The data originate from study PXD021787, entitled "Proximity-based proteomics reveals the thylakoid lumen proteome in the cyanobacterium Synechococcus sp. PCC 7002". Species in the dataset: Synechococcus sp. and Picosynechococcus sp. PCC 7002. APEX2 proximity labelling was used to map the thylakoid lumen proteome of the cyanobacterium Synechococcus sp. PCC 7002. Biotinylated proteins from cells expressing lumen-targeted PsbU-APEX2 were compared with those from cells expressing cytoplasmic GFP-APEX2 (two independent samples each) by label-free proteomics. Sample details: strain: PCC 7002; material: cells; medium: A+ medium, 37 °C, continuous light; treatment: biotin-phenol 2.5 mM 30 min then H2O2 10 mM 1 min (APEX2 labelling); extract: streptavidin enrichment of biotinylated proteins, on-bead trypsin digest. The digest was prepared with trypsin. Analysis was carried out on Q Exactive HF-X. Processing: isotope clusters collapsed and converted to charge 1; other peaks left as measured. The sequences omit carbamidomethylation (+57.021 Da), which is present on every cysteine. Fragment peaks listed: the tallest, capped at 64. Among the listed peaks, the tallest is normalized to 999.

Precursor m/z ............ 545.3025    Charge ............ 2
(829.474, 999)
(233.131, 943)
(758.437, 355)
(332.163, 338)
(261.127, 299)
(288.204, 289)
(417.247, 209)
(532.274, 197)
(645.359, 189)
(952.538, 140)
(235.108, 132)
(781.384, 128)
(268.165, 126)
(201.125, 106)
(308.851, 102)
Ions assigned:
- 829.474: y7+
- 233.131: a2+
- 758.437: y6+
- 332.163: b3+
- 261.127: b2+
- 288.204: y2+
- 417.247: y3+
- 532.274: y4+
- 645.359: y5+
- 268.165: b3-CH4SO+
Putative peptide: M(ox)IALIDEIR
Confidence: very high
Modifications: oxidation on M1
Chemical formula: C47H84N12O15S
Theoretical neutral mass: 1088.5900 Da
Share of listed intensity explained: 87%
Bonds covered: 6 of 8
Order not shown by the fragments: M1-I2, I8-R9